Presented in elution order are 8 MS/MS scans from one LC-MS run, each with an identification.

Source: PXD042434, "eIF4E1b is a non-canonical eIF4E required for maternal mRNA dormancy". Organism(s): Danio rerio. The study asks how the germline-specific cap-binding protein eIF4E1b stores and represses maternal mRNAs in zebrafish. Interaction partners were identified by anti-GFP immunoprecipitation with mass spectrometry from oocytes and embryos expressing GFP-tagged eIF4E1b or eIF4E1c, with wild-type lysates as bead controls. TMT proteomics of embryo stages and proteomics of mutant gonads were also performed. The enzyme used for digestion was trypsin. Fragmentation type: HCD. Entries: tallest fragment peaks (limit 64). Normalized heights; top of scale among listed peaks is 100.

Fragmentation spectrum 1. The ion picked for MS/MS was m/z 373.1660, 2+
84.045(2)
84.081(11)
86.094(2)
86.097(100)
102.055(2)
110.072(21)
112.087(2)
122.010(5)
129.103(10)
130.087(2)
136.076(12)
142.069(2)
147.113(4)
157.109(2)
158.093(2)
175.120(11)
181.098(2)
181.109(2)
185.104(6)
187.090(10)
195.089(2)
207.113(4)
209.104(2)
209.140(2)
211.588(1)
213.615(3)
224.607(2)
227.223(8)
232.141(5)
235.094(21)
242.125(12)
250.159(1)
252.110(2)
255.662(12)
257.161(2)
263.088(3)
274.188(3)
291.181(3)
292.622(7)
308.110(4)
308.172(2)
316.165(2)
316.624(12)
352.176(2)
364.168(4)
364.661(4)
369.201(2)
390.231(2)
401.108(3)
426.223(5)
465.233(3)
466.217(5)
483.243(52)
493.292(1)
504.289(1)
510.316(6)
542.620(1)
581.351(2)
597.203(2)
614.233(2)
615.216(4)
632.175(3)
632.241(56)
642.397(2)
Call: LC[+45.9877]GGHGR
Match confidence: 0.90
Other possibilities: n/a
Ion assignments: {"86.097": "imm(L/I)", "110.072": "imm(H)", "112.087": "imm(R-NH3)", "157.109": "y1-H2O", "158.093": "y1-NH3", "175.120": "y1", "195.089": "internal GH", "213.615": "y4++", "232.141": "y2", "235.094": "a2", "242.125": "y5++", "252.110": "internal GGH", "263.088": "b2", "308.110": "y6-NH3++", "316.624": "y6++", "352.176": "y3-NH3", "369.201": "y3", "401.108": "internal C[+45.9877]GGH", "426.223": "y4", "466.217": "y5-NH3", "483.243": "y5", "615.216": "y6-NH3", "632.241": "y6"}

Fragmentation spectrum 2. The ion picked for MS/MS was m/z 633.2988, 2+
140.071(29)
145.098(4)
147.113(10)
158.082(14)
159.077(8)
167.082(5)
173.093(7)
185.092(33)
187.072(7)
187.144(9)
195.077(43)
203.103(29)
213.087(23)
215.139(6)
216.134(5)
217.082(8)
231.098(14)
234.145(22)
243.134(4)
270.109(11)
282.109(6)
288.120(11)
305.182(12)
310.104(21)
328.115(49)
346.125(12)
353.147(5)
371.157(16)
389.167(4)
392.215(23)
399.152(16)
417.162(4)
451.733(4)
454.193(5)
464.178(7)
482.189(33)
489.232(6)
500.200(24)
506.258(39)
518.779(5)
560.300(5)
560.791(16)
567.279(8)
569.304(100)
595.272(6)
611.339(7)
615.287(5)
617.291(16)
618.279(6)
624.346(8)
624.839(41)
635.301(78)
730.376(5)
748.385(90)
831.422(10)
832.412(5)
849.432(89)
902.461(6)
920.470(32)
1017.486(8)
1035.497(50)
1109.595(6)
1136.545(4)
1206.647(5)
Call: ETDATLENSASK
Match confidence: 0.99
Other possibilities: n/a
Chemical formula: C50H84N14O24
Residues the ladder does not order: none
Ion assignments: {"145.098": "internal AT-CO", "147.113": "y1", "159.077": "internal SA", "173.093": "internal AT", "187.072": "internal DA", "187.144": "internal TL-CO", "203.103": "a2", "213.087": "b2-H2O", "215.139": "internal TL", "216.134": "y2-H2O", "217.082": "internal TD", "231.098": "b2", "234.145": "y2", "243.134": "internal LE", "270.109": "internal TDA-H2O", "288.120": "internal TDA", "305.182": "y3", "328.115": "b3-H2O", "346.125": "b3", "389.167": "a4", "392.215": "y4", "399.152": "b4-H2O", "417.162": "b4", "451.733": "y9-H2O++", "489.232": "y5-NH3", "500.200": "b5-H2O", "506.258": "y5", "617.291": "y6-H2O", "618.279": "y6-NH3", "635.301": "y6", "730.376": "y7-H2O", "748.385": "y7", "831.422": "y8-H2O", "832.412": "y8-NH3", "849.432": "y8", "902.461": "y9-H2O", "920.470": "y9", "1017.486": "y10-H2O", "1035.497": "y10", "1136.545": "y11"}

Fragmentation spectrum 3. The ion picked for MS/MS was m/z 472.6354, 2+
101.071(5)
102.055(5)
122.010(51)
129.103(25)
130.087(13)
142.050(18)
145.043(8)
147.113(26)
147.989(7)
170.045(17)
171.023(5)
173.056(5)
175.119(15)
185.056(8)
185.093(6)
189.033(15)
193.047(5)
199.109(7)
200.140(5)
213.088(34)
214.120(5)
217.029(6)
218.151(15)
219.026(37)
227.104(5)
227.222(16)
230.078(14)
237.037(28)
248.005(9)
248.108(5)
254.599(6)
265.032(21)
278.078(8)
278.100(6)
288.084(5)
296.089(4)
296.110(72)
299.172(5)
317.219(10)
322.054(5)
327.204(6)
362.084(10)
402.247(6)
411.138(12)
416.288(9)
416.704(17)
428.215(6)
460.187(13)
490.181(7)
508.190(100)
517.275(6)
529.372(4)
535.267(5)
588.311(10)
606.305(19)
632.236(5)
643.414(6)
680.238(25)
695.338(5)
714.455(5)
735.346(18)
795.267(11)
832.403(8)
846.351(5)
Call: C[+45.9877]DGDPDC[+45.9877]K
Match confidence: 0.90
Other possibilities: n/a
Ion assignments: {"122.010": "a1", "129.103": "y1-H2O", "130.087": "y1-NH3", "147.113": "y1", "173.056": "internal DG", "185.093": "internal DP-CO", "213.088": "internal DP", "237.037": "a2", "254.599": "y4++", "265.032": "b2", "278.100": "y2-H2O", "288.084": "internal DGD", "296.110": "y2", "322.054": "b3", "362.084": "internal PDC[+45.9877]", "411.138": "y3", "490.181": "y4-H2O", "508.190": "y4", "680.238": "y6", "795.267": "y7"}

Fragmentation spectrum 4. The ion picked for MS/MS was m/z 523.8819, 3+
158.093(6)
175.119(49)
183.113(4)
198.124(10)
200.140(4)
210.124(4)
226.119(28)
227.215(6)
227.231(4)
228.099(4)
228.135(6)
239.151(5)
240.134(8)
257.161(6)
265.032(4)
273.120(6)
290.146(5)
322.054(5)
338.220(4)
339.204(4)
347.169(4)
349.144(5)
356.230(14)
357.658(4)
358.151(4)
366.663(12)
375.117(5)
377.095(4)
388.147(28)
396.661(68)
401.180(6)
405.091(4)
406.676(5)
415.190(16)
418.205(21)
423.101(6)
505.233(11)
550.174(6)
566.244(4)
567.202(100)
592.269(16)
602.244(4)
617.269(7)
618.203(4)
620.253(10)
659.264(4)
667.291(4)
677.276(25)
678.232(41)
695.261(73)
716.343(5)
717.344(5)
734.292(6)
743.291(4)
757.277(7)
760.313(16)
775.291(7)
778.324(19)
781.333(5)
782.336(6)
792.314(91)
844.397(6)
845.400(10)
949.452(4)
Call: KQVC[+45.9877]DGTPQC[+45.9877]QDR
Match confidence: 0.90
Other possibilities: n/a
Ion assignments: {"158.093": "y1-NH3", "175.119": "y1", "198.124": "internal PQ-CO", "200.140": "internal QV-CO", "226.119": "internal PQ", "228.135": "internal QV", "239.151": "b2-H2O", "240.134": "b2-NH3", "257.161": "b2", "265.032": "internal C[+45.9877]D", "273.120": "y2-NH3", "290.146": "y2", "322.054": "internal C[+45.9877]DG", "338.220": "b3-H2O", "339.204": "b3-NH3", "356.230": "b3", "375.117": "internal PQC[+45.9877]", "388.147": "y6-NH3++", "396.661": "y6++", "401.180": "y3-NH3", "418.205": "y3", "423.101": "internal C[+45.9877]DGT", "550.174": "y4-NH3", "567.202": "y4", "602.244": "b5-H2O", "618.203": "internal PQC[+45.9877]QD", "620.253": "b5", "659.264": "b6-H2O", "677.276": "b6", "678.232": "y5-NH3", "695.261": "y5", "760.313": "b7-H2O", "775.291": "y6-NH3", "778.324": "b7", "792.314": "y6"}

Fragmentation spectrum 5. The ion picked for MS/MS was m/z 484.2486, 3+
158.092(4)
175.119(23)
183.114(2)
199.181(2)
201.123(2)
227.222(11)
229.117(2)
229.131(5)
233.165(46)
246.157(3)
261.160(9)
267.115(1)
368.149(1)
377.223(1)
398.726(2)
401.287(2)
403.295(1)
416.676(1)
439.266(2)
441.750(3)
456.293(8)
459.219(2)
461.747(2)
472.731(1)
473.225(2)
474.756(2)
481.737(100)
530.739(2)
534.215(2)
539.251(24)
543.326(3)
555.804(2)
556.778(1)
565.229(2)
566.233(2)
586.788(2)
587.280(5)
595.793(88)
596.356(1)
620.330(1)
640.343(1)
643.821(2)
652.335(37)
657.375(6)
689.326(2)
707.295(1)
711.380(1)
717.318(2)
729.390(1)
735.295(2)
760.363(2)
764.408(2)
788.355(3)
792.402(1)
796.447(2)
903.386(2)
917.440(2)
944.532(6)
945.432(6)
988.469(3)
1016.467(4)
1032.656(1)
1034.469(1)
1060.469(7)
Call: FLLDC[+45.9877]RNSPIAR
Match confidence: 0.90
Other possibilities: n/a
Ion assignments: {"158.092": "y1-NH3", "175.119": "y1", "201.123": "internal LD-CO", "229.117": "internal LD", "229.131": "y2-NH3", "233.165": "a2", "246.157": "y2", "261.160": "b2", "398.726": "y7-NH3++", "439.266": "y4-NH3", "456.293": "y4", "472.731": "y8-H2O++", "473.225": "y8-NH3++", "481.737": "y8++", "530.739": "y9-NH3++", "534.215": "internal LDC[+45.9877]R", "539.251": "y9++", "543.326": "y5", "586.788": "y10-H2O++", "587.280": "y10-NH3++", "595.793": "y10++", "640.343": "y6-NH3", "643.821": "y11-NH3++", "652.335": "y11++", "657.375": "y6", "796.447": "y7-NH3", "945.432": "y8-NH3", "1060.469": "y9-NH3"}

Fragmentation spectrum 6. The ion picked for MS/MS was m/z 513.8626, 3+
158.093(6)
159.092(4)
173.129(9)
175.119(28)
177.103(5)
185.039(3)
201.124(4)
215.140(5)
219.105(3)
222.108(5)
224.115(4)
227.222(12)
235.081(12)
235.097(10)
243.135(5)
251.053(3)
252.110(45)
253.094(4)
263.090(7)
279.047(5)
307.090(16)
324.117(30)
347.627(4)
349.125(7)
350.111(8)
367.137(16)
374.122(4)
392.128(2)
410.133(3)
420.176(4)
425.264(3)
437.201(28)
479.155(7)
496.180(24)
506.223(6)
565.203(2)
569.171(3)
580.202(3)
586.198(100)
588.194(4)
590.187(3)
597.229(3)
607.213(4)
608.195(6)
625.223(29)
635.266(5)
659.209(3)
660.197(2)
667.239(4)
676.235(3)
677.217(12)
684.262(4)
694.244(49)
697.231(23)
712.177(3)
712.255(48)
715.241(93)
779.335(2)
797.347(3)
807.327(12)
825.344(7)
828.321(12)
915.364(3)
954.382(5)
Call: NHDEESLEC[+45.9877]LC[+45.9877]R
Match confidence: 0.90
Other possibilities: n/a
Ion assignments: {"158.093": "y1-NH3", "173.129": "internal SL-CO", "175.119": "y1", "201.124": "internal SL", "215.140": "internal LE-CO", "219.105": "y3++", "224.115": "a2", "235.081": "b2-NH3", "243.135": "internal LE", "251.053": "internal EC[+45.9877]-CO", "252.110": "b2", "253.094": "internal HD", "263.090": "internal C[+45.9877]L", "279.047": "internal EC[+45.9877]", "307.090": "y2-NH3", "324.117": "y2", "347.627": "b6-H2O++", "349.125": "b3-H2O", "350.111": "b3-NH3", "367.137": "b3", "374.122": "internal DEE", "420.176": "y3-NH3", "437.201": "y3", "479.155": "b4-NH3", "496.180": "b4", "569.171": "y4-NH3", "586.198": "y4", "597.229": "a5", "607.213": "b5-H2O", "608.195": "b5-NH3", "625.223": "b5", "684.262": "a6", "694.244": "b6-H2O", "697.231": "y5-H2O", "712.255": "b6", "715.241": "y5", "797.347": "a7", "807.327": "b7-H2O", "825.344": "b7", "828.321": "y6", "915.364": "y7", "954.382": "b8"}

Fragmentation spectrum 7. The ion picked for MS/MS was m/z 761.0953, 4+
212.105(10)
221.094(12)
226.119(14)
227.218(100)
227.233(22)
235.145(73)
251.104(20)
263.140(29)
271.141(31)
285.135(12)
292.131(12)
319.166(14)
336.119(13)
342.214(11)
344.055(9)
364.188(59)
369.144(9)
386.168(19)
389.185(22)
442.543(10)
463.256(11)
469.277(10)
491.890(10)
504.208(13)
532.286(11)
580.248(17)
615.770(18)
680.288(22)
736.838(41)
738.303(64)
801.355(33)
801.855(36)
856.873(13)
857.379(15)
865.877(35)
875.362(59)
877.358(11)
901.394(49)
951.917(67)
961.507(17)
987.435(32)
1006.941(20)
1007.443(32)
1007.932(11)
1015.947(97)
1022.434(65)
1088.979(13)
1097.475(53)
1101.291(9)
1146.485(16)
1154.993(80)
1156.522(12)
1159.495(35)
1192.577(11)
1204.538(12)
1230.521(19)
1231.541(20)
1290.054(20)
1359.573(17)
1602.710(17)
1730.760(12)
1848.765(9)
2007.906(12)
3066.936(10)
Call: SIYVGNVDYGATAEELEAHFHGC[+45.9877]GSVNR
Match confidence: 0.90
Other possibilities: n/a
Ion assignments: {"221.094": "internal YG", "235.145": "internal YV-CO", "263.140": "internal YV", "271.141": "internal VGN", "285.135": "internal HF", "292.131": "internal YGA", "336.119": "internal DYG", "364.188": "b3", "386.168": "internal GNVD", "463.256": "b4", "532.286": "y5", "580.248": "y10++", "615.770": "y11++", "680.288": "y12++", "736.838": "y13++", "738.303": "y7", "801.355": "y14++", "801.855": "y14++ M+1", "856.873": "y15-H2O++", "857.379": "y15-H2O++ M+1", "865.877": "y15++", "875.362": "y8", "901.394": "y16++", "951.917": "y17++", "987.435": "y18++", "1006.941": "y19-H2O++", "1007.443": "y19-NH3++", "1015.947": "y19++", "1022.434": "y9", "1088.979": "y20-NH3++", "1097.475": "y20++", "1146.485": "y21-NH3++", "1154.993": "y21++", "1159.495": "y10", "1204.538": "y22++", "1230.521": "y11", "1290.054": "y24++", "1359.573": "y12", "1730.760": "y15"}

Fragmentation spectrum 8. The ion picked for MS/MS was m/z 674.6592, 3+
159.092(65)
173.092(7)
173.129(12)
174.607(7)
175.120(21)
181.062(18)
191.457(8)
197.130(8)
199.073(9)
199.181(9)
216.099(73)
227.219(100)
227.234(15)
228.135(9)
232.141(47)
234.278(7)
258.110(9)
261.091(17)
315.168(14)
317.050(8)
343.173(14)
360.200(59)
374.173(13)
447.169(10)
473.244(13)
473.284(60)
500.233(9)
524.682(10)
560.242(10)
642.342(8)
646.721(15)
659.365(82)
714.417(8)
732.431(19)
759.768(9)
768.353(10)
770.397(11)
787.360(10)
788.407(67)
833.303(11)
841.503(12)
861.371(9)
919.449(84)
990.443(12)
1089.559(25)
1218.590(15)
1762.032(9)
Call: SQVSETTAEGLMEWLQGR
Match confidence: 0.99
Other possibilities: n/a
Chemical formula: C85H136N24O31S
Residues the ladder does not order: S1-Q2, S4-A8
Ion assignments: {"159.092": "imm(W)", "173.092": "internal TA", "175.120": "y1", "199.073": "b2-NH3", "216.099": "b2", "228.135": "internal QV", "232.141": "y2", "258.110": "internal AEG", "261.091": "internal ME", "315.168": "b3", "343.173": "y3-NH3", "360.200": "y3", "374.173": "internal LME", "447.169": "internal MEW", "473.284": "y4", "642.342": "y5-NH3", "659.365": "y5", "770.397": "y6-H2O", "788.407": "y6", "919.449": "y7", "990.443": "b10", "1089.559": "y9", "1218.590": "y10"}